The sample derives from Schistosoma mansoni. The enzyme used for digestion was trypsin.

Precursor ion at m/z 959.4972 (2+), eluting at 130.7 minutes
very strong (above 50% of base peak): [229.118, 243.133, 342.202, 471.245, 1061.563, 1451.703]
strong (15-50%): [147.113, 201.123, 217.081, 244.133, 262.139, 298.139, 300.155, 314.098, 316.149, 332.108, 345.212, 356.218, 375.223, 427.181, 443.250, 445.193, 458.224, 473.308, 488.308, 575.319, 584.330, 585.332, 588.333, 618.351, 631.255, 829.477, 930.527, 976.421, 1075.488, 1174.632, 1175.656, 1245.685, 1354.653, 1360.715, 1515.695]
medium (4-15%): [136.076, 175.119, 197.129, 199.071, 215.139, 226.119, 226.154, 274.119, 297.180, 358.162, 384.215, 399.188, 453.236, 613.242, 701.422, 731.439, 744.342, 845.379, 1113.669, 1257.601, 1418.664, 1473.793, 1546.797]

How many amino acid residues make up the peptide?
Residue count: 18.

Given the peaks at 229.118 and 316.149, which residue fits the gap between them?
Difference 87.031, in line with serine (S) (residue mass 87.032).

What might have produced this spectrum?
IDSEIDALMTGALDKPTK
Certainty: very high

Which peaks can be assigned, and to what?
{"y1": 147.113, "a2": 201.123, "b2": 229.118, "b3-H2O": 298.139, "int(IDA)": 300.155, "int(DSE-H2O)": 314.098, "b3": 316.149, "int(DSE)": 332.108, "y3": 345.212, "int(EID)": 358.162, "b4-H2O": 427.181, "b4": 445.193, "y4": 473.308, "y5": 588.333, "y6": 701.422, "b7": 744.342, "y8": 829.477, "y9": 930.527, "y10": 1061.563, "y12": 1245.685, "y13": 1360.715, "y14": 1473.793}
Further peaks fit a co-eluting peptide: FSGIPPM[+15.9949]VVMYSQYER (2+, m/z 960.46): y1 175.119, y6 845.379, y7 976.421, y8 1075.488, y12 1515.695